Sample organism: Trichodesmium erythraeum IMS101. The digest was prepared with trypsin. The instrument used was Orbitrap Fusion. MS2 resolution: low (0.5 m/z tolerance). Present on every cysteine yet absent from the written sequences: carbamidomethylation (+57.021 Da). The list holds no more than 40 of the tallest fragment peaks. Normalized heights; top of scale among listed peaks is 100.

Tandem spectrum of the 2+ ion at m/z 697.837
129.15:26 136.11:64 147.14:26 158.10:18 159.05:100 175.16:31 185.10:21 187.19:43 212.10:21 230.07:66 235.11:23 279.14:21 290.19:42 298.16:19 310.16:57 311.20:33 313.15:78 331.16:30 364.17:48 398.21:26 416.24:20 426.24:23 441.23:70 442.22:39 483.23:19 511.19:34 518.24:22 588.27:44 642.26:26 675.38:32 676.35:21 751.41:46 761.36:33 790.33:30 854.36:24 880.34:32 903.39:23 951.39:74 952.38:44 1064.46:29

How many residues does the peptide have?
12 amino acid residues.

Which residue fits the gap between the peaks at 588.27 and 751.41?
The separation is 163.14, consistent with tyrosine (Y) at residue mass 163.06.

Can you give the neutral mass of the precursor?
1393.659 Da; that is (m/z − 1.00728) times 2.

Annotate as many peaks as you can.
{"y_1": 147.14, "y_2": 310.16, "y_3": 441.23, "y_4": 588.27, "y_5": 751.41, "y_6": 880.34, "y_7": 951.39, "y_8": 1064.46, "b_2": 159.05, "b_3": 230.07, "b_4": 331.16, "y_1-H2O": 129.15, "b_3-H2O": 212.10, "b_4-H2O": 313.15, "b_5-H2O": 426.24, "a_5": 416.24, "Y immonium": 136.11, "y_7 13C": 952.38}

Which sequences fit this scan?
1. TGATIAEYFMYK: 99%